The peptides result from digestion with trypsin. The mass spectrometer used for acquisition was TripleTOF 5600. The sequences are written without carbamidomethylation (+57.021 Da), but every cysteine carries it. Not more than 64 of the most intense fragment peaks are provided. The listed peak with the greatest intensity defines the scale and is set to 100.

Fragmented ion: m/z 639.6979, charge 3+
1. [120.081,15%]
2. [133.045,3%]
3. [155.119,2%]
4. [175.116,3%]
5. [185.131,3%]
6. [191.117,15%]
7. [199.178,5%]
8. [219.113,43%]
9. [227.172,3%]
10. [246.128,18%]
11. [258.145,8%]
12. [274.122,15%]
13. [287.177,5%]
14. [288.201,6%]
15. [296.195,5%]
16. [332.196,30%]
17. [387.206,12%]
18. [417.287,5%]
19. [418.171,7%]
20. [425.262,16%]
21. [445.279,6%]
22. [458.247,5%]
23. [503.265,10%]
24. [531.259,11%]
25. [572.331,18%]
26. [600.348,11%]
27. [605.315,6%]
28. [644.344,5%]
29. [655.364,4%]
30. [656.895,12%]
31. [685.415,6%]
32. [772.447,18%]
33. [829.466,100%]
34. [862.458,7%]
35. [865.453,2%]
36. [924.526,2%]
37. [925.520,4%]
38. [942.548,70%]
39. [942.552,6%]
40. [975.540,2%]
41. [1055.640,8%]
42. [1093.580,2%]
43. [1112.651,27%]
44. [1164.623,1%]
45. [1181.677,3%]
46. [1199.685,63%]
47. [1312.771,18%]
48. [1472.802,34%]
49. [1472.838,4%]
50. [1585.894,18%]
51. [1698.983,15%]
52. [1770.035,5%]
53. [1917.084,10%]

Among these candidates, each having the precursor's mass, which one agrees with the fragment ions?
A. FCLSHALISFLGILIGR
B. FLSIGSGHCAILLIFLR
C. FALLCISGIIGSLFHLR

Option C. Per candidate, the matched b and y ions number 2 for A, 4 for B and 24 for C.

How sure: 0.99
Marked peaks:
- imm F, 120.08
- y1, 175.12
- a2, 191.12
- b2, 219.11
- int LC-CO, 246.13
- int ISG, 258.15
- int LC, 274.12
- y2, 288.20
- b3, 332.20
- int LLC, 387.21
- a4, 417.29
- y3, 425.26
- b4, 445.28
- y4, 572.33
- y11++, 600.35
- b5, 605.32
- y12++, 656.90
- y5, 685.42
- y6, 772.45
- y7, 829.47
- b8, 862.46
- y8-H2O, 924.53
- y8-NH3, 925.52
- y8, 942.55
- b9, 975.54
- y9, 1055.64
- y10, 1112.65
- y11-H2O, 1181.68
- y11, 1199.69
- y12, 1312.77
- y13, 1472.80
- y14, 1585.89
- y15, 1698.98
- y16, 1770.04
- parent, 1917.08